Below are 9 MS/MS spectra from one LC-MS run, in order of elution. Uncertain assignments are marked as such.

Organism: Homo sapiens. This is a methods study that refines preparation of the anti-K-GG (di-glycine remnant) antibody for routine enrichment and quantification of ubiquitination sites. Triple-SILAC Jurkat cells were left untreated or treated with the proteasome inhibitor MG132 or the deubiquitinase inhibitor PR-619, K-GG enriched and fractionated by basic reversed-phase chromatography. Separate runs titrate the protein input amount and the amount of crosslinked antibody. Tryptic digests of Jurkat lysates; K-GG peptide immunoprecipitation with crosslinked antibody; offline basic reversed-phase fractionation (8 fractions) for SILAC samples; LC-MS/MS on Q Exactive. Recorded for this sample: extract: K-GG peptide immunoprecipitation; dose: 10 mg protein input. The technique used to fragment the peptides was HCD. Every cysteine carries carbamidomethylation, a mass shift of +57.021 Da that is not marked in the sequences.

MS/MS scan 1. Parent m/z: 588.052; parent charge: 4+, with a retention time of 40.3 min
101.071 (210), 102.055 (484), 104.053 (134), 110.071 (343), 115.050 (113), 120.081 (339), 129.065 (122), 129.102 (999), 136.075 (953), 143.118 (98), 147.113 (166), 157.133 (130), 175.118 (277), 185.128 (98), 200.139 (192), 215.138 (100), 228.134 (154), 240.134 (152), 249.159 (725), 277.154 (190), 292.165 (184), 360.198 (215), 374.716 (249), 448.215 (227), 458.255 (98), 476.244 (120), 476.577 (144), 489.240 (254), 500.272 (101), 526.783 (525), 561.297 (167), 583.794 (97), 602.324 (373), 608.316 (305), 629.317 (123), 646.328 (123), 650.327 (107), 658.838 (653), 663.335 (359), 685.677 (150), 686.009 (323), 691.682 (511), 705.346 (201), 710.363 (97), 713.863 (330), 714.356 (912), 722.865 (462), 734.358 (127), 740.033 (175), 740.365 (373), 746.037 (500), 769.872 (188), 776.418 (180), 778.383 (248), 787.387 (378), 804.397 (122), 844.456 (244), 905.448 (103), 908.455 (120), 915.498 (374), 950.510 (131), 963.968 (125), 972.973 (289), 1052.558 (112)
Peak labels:
458.255  y8^2+
526.783  y9^2+
608.316  y10^2+
658.838  y11^2+
722.865  y12^2+
787.387  y13^2+
908.455  y15^2+
972.973  y16^2+
691.682  y17^3+
746.037  y18^3+
277.154  b2
905.448  b7
740.033  b18^3+
650.327  y11-NH3^2+
713.863  y12-H2O^2+
714.356  y12-NH3^2+
778.383  y13-H2O^2+
963.968  y16-H2O^2+
249.159  a2
583.794  parent-NH3^4+
200.139  int. AK
101.071  immonium Q
102.055  immonium E
110.071  immonium H
136.075  immonium Y
740.365  b18^3+ isotope
Possible identities:
  LYKEELEQTYHAKLEN(deam)ARL (90%)
PTMs: deamidation on N16
Chemical formula: C105H165N27O34

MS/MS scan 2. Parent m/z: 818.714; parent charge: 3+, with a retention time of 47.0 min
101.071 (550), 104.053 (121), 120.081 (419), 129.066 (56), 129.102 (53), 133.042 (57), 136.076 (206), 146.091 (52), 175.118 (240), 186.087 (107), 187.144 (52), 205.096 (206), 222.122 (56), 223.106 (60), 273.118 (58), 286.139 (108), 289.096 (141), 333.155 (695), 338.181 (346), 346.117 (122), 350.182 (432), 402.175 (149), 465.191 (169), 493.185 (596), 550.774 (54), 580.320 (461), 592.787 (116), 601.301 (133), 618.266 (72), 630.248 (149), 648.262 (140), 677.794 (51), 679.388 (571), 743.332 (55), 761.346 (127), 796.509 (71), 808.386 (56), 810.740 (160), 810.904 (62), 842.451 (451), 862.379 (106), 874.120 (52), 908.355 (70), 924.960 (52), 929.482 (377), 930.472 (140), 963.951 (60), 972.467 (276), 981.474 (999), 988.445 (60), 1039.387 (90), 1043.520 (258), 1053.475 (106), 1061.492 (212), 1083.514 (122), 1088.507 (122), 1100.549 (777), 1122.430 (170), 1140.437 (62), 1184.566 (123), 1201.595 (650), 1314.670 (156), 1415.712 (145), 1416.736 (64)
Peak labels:
1100.549  y9
1201.595  y10
601.301  y10^2+
981.474  y18^2+
1061.492  y19^2+
205.096  b2
333.155  b3
493.185  b4
908.355  b9
1039.387  b10
1140.437  b11
592.787  y10-NH3^2+
972.467  y18-H2O^2+
1122.430  b11-H2O
465.191  a4
346.117  int. GQC
101.071  immonium Q
104.053  immonium M
120.081  immonium F
133.042  immonium C(cam)
136.076  immonium Y
Possible identities:
  FGQCPGSSSMTLTGN(deam)SYVKYRL (90%)
PTMs: deamidation on N15
Chemical formula: C106H164N28O35S2

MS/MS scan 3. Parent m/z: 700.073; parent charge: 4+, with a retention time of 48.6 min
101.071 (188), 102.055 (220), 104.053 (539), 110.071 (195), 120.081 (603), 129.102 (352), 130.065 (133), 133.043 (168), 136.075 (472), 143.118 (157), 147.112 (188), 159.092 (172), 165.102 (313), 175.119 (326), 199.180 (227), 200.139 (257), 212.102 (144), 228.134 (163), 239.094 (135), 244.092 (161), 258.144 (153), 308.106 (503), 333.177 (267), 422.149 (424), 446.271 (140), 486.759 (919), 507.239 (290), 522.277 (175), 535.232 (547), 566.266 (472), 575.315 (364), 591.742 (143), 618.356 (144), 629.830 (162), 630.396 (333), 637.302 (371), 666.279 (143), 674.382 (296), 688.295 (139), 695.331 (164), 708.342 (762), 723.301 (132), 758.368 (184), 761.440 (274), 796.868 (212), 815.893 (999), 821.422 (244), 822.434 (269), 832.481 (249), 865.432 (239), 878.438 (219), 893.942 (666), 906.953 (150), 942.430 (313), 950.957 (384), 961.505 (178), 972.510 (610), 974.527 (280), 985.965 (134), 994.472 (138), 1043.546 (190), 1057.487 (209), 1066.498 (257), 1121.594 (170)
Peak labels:
974.527  y9
1121.594  y10
629.830  y11^2+
815.893  y14^2+
865.432  y15^2+
893.942  y16^2+
950.957  y17^2+
994.472  y18^2+
1066.498  y20^2+
308.106  b2
422.149  b3
535.232  b4
666.279  b5
723.301  b6
985.965  y18-NH3^2+
1057.487  y20-H2O^2+
101.071  immonium Q
102.055  immonium E
104.053  immonium M
110.071  immonium H
120.081  immonium F
133.043  immonium C(cam)
Possible identities:
  FCNIMGSSNGVDQEHFSN(deam)VVKGEKI (90%)
PTMs: deamidation on N18
Chemical formula: C119H185N33O41S2

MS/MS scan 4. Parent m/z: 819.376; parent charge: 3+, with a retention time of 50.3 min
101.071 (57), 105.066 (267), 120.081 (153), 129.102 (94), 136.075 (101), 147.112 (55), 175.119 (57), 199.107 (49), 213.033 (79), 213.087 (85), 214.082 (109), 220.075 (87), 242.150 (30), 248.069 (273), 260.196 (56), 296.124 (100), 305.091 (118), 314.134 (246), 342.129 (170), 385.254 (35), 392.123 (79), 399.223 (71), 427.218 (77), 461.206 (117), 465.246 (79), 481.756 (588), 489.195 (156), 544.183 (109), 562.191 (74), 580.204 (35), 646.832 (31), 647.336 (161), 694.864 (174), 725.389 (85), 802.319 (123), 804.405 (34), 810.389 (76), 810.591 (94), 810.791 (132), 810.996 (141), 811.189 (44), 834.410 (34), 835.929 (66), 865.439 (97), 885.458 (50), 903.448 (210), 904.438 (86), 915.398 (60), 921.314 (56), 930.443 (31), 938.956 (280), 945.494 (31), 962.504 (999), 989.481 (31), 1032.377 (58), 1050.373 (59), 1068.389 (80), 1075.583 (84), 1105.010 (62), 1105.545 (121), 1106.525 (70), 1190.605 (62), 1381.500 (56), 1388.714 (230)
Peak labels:
260.196  y2
694.864  y13^2+
938.956  y17^2+
989.481  y18^2+
248.069  b2
305.091  b3
392.123  b4
580.204  b6
921.314  b9
1068.389  b10
1381.500  b13
945.494  y9-NH3
930.443  y17-NH3^2+
562.191  b6-H2O
1050.373  b10-H2O
220.075  a2
296.124  int. TPD-H2O
314.134  int. TPD
342.129  int. PDE
427.218  int. PTDI
489.195  int. PDEF
120.081  immonium F
Possible identities:
  SCGSSTPDEFPTDIPGTKGN(deam)FKL (90%)
PTMs: deamidation on N20
Chemical formula: C106H162N26O39S

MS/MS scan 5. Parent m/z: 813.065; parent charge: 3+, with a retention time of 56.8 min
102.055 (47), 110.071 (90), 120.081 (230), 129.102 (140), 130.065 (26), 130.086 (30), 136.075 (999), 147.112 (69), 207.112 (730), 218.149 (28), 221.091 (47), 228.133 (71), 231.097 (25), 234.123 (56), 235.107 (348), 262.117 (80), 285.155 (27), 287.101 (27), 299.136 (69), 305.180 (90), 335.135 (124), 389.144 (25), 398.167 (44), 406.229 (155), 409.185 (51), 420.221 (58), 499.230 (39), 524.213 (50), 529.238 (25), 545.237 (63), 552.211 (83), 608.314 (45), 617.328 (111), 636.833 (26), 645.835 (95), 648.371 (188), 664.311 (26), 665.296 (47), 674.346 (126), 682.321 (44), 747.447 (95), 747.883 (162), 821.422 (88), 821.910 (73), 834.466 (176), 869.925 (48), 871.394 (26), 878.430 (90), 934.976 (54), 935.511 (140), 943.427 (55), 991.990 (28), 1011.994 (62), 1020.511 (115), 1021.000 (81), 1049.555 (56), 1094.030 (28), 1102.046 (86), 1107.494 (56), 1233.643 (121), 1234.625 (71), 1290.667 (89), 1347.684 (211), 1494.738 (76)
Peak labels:
1049.555  y10
1233.643  y12
617.328  y12^2+
1290.667  y13
645.835  y13^2+
1347.684  y14
674.346  y14^2+
1494.738  y15
747.883  y15^2+
821.422  y16^2+
878.430  y17^2+
934.976  y18^2+
991.990  y19^2+
1020.511  y20^2+
1102.046  y21^2+
235.107  b2
398.167  b3
682.321  b6
943.427  b8
636.833  y13-H2O^2+
869.925  y17-NH3^2+
1011.994  y20-NH3^2+
552.211  b5-NH3
664.311  b6-H2O
665.296  b6-NH3
207.112  a2
221.091  int. YG
228.133  int. NI
234.123  int. NF-CO
262.117  int. NF
285.155  int. GNI
409.185  int. NFF
120.081  immonium F
136.075  immonium Y
Possible identities:
  AYYGNINFFGGPSN(deam)TSVKTSAKL (90%)
PTMs: deamidation on N14
Chemical formula: C111H165N27O35

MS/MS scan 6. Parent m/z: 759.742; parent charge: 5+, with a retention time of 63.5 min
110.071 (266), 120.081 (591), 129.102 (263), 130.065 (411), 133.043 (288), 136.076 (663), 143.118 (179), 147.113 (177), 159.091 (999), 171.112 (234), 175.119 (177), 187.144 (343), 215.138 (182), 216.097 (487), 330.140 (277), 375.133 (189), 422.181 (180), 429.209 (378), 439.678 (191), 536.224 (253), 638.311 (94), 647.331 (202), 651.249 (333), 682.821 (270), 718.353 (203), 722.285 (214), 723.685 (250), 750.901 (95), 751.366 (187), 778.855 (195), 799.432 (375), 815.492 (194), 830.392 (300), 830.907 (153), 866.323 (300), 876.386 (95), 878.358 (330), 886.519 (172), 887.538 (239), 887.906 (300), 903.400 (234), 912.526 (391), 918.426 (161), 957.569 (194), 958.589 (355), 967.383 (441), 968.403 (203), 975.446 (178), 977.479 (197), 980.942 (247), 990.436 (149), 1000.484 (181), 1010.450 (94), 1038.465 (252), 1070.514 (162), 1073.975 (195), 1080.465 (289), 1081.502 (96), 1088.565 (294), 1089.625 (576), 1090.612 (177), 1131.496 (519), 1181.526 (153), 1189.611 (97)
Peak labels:
830.392  y15^2+
887.906  y16^2+
980.942  y17^2+
1038.465  y18^2+
1073.975  y19^2+
1131.496  y20^2+
171.112  b2
918.426  b9
638.311  y12-H2O^2+
1070.514  b11-H2O
143.118  a2
216.097  int. GSA
110.071  immonium H
133.043  immonium C(cam)
136.076  immonium Y
159.091  immonium W
Possible identities:
  LGTYMGHTGAVWCVDADWDTKHVLTGSADN(deam)SCRL (60%)
  none of these (40%)

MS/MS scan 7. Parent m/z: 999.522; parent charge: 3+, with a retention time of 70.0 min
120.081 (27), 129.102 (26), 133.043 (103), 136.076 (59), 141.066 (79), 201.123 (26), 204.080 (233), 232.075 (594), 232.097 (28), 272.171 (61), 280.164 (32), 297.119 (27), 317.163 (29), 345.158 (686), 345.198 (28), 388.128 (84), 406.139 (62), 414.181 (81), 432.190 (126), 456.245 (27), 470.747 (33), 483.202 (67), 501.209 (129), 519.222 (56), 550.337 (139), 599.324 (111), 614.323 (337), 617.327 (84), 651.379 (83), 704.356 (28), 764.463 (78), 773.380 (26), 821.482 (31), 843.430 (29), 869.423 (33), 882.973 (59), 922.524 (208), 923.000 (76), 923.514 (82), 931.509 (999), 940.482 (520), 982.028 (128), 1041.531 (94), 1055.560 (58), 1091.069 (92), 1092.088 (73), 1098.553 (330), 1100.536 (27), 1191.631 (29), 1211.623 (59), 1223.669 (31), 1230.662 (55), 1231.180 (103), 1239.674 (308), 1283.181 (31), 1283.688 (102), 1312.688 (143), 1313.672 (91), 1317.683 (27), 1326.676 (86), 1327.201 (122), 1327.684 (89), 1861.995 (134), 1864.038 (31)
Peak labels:
882.973  y17^2+
1861.995  y18
931.509  y18^2+
982.028  y19^2+
1055.560  y20^2+
1239.674  y24^2+
1283.181  y25^2+
232.075  b2
345.158  b3
432.190  b4
519.222  b5
940.482  y9-NH3
470.747  y9-NH3^2+
922.524  y18-H2O^2+
923.000  y18-NH3^2+
1230.662  y24-H2O^2+
1231.180  y24-NH3^2+
1317.683  y26-H2O^2+
414.181  b4-H2O
501.209  b5-H2O
869.423  b9-H2O
133.043  a1
204.080  a2
317.163  a3
201.123  int. LS
617.327  int. PSLAFT
120.081  immonium F
Possible identities:
  CALSSPSLAFTPPIKTLGTPTQ(deam)PGSTPRI (90%)
PTMs: deamidation on Q22
Chemical formula: C133H218N34O42S

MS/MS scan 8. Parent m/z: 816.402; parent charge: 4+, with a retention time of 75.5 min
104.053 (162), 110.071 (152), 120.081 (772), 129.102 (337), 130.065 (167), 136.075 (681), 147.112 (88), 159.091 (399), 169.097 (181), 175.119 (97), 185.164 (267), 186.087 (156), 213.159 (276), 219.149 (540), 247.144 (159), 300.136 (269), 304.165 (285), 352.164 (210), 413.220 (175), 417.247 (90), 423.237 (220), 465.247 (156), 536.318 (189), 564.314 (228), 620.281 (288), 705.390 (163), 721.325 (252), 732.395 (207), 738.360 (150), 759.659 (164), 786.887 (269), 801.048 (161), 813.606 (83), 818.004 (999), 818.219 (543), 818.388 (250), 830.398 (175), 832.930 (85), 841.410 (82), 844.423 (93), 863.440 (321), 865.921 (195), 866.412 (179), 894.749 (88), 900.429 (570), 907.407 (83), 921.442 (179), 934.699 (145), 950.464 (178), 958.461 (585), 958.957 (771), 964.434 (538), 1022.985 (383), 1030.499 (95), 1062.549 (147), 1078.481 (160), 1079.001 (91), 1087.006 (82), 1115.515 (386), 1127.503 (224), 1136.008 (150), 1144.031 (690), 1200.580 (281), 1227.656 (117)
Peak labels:
1062.549  y9
738.360  y12^2+
786.887  y13^2+
830.398  y14^2+
865.921  y15^2+
958.461  y17^2+
1022.985  y18^2+
1087.006  y19^2+
1115.515  y20^2+
1144.031  y21^2+
1200.580  y22^2+
900.429  y25^3+
247.144  b2
304.165  b3
564.314  b5
732.395  b7
863.440  b8
921.442  y16-NH3^2+
1078.481  y19-NH3^2+
219.149  a2
536.318  a5
169.097  int. PA
186.087  int. GQ
300.136  int. PAM
352.164  int. FGF
465.247  int. FGFL
104.053  immonium M
110.071  immonium H
120.081  immonium F
958.957  y17^2+ isotope
Possible identities:
  VFGFLPAMIGGQEGQASPHFEDLESKTQ(deam)KL (90%)
PTMs: deamidation on Q28
Chemical formula: C147H224N36O46S

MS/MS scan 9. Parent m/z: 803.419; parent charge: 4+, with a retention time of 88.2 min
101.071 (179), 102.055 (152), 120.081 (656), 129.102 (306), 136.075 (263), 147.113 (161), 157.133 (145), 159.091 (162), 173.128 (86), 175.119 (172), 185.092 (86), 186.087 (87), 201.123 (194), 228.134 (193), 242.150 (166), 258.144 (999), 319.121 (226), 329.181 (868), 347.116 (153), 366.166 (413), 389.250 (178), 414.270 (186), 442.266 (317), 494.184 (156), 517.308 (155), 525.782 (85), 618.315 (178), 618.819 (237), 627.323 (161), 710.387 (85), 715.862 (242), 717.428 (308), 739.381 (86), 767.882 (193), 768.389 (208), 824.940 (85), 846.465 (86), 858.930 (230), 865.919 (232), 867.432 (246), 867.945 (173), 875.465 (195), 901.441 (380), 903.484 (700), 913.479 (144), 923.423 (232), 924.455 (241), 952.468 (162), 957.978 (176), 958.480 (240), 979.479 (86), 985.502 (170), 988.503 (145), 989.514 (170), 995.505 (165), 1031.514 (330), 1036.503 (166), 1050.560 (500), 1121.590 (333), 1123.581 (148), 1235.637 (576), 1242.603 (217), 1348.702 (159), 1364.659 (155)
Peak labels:
710.387  y13^2+
258.144  b3
329.181  b4
442.266  b5
1121.590  b11
618.819  b12^2+
1364.659  b13
739.381  b14^2+
988.503  b19^2+
858.930  y16-NH3^2+
875.465  b9-H2O
414.270  a5
242.150  int. GLA
101.071  immonium Q
102.055  immonium E
120.081  immonium F
Possible identities:
  SGLAIVSQHDLDQLQADAINAFGESLQ(deam)KKL (70%)
  SGLAIVSQHDLDQLQADAIN(deam)AFGESLQKKL (20%)
Positional isomers that this scan does not fully resolve.